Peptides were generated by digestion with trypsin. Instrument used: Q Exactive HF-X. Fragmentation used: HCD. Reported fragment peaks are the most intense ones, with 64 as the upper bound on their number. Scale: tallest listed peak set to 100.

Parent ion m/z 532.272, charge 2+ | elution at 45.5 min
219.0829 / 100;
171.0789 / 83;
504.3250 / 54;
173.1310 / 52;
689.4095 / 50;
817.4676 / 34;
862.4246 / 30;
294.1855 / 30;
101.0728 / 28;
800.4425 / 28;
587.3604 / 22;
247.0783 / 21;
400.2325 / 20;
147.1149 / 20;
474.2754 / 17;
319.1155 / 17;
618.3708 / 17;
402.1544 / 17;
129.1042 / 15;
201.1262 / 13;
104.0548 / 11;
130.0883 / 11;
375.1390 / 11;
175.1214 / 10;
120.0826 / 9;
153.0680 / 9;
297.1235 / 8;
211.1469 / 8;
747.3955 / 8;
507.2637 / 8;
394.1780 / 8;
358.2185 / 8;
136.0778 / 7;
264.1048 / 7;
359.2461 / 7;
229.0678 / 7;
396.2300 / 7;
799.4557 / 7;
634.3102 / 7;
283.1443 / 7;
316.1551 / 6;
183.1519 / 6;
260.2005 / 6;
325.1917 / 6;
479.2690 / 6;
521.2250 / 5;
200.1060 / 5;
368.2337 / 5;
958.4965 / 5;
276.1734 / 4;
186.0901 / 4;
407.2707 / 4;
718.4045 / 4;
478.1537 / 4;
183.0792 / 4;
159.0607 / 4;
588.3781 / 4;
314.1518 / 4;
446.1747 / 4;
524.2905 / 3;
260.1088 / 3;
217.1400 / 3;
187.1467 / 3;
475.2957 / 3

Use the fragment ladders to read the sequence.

With m/z 532.272 and charge 2+, the precursor has a neutral mass of 1062.529 Da.

y series (read from the C-terminus; start 19.018, water plus a proton):
y1 147.1149: +128.0971 = K
y2 294.1855: +147.0706 = F
y3 407.2707: +113.0852 = L/I
y4 504.3250: +97.0543 = P
y5 618.3708: +114.0458 = N
y6 689.4095: +71.0387 = A
y7 817.4676: +128.0581 = Q
The whole peptide (MH+) lies 246.07 above the last y ion, matching a gap that fits D + M (order open)

The b ladder begins at 1.007 (a proton) and is read from the N-terminus:
b2 247.0783: +246.0710 = a gap that fits D + M (order open)
b3 375.1390: +128.0607 = Q
b4 446.1747: +71.0357 = A

Partial sequence: (246.0710 Da)QANPLFK. L = Leu or Ile.

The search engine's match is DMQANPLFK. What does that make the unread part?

DM weighs 246.067, for the gap of 246.0710.
Peptide mass: 1062.517 Da (calculated).

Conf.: 99%
Labelled peaks: immonium Q (101.0728) | immonium M (104.0548) | immonium F (120.0826) | y1-H2O (129.1042) | y1-NH3 (130.0883) | y1 (147.1149) | int(PL-CO) (183.1519) | int(AN) (186.0901) | int(QA) (200.1060) | int(PL) (211.1469) | a2 (219.0829) | b2-H2O (229.0678) | b2 (247.0783) | int(MQ) (260.1088) | y2-H2O (276.1734) | int(ANP) (283.1443) | y2 (294.1855) | int(QAN) (314.1518) | int(NPL) (325.1917) | int(PLF) (358.2185) | b3 (375.1390) | int(ANPL) (396.2300) | y3 (407.2707) | b4 (446.1747) | y4 (504.3250) | y5 (618.3708) | y6 (689.4095) | y7-NH3 (800.4425) | y7 (817.4676)